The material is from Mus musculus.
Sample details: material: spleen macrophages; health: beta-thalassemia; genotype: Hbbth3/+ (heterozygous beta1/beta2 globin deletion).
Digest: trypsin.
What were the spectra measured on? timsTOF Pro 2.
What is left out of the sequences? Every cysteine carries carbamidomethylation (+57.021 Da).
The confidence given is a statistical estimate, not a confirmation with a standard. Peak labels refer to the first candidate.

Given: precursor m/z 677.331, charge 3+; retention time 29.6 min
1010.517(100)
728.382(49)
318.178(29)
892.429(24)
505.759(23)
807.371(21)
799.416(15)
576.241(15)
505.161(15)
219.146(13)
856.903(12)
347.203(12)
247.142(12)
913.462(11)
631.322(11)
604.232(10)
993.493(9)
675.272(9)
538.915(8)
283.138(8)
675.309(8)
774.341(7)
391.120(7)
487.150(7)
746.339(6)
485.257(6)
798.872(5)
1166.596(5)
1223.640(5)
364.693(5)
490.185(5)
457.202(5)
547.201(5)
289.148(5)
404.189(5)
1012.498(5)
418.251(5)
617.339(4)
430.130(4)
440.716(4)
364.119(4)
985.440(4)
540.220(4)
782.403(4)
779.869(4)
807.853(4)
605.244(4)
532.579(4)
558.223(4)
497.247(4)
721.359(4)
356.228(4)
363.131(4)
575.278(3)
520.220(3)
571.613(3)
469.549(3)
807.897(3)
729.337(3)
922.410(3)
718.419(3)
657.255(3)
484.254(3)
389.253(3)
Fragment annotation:
- 347.203: y3
- 484.254: y4
- 631.322: y5
- 728.382: y6
- 364.693: y6^2+
- 799.416: y7
- 913.462: y8
- 1010.517: y9
- 505.759: y9^2+
- 1166.596: y11
- 1223.640: y12
- 721.359: y13^2+
- 856.903: y16^2+
- 892.429: y17^2+
- 247.142: b2
- 318.178: b3
- 807.371: b7
- 782.403: y7-NH3
- 993.493: y9-NH3
- 497.247: y9-NH3^2+
- 798.872: y15-NH3^2+
- 219.146: a2
- 283.138: internal-PNA
- 391.120: internal-GDW(+31.99)
Top hit: FVAVGDW(+31.99)GGVPNAPFHTAR
Reliability: 0.75
Lower-ranked matches: none of these, probability 0.25
Precursor neutral mass: 2028.971 Da